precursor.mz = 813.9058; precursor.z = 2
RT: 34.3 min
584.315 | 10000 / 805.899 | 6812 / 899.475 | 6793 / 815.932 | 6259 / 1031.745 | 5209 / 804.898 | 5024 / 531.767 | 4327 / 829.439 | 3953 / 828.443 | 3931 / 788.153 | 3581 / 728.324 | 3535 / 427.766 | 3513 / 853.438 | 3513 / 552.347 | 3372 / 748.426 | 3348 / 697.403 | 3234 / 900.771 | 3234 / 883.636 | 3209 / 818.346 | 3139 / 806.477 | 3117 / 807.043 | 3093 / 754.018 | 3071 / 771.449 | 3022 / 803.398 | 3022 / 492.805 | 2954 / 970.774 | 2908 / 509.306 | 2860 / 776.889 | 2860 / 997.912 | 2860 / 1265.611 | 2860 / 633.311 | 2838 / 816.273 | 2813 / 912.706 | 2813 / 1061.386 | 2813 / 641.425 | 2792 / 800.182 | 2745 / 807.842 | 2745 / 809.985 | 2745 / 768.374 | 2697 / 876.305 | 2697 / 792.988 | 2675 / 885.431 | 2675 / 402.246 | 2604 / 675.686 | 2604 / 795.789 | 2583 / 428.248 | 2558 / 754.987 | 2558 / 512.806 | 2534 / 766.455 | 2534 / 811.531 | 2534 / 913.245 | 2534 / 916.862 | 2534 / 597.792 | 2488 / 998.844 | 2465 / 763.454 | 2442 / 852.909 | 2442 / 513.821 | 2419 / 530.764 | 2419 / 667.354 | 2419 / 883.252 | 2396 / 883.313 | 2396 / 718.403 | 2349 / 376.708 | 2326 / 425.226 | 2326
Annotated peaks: 728.324 -> y6; 584.315 -> b5; 697.403 -> b6; 828.443 -> b7; 899.475 -> b8; 531.767 -> b9^2+; 804.898 -> p-H2O^2+; 829.439 -> b7 M+1
Sequences that fit:
1) NRVVDLMAYMASKE: very likely, 90%
Molecular formula: C69H115N19O22S2; Calculated mass: 1625.7905 Da; Mass error: +4.0 ppm; Matched intensity: 20%; Backbone bonds with an ion: 5 of 13; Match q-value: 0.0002; Observed mass: 1625.797 Da; Order not fixed by the main ion series: N1-D5, M10-E14

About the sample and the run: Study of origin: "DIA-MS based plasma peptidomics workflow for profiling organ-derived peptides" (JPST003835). Organism(s): Mus musculus. Conditions of this sample: material: cerebellum; extract: endogenous peptide extract. Was there a digestion step? No, the peptides were measured without protease treatment. MS/MS acquired on timsTOF HT.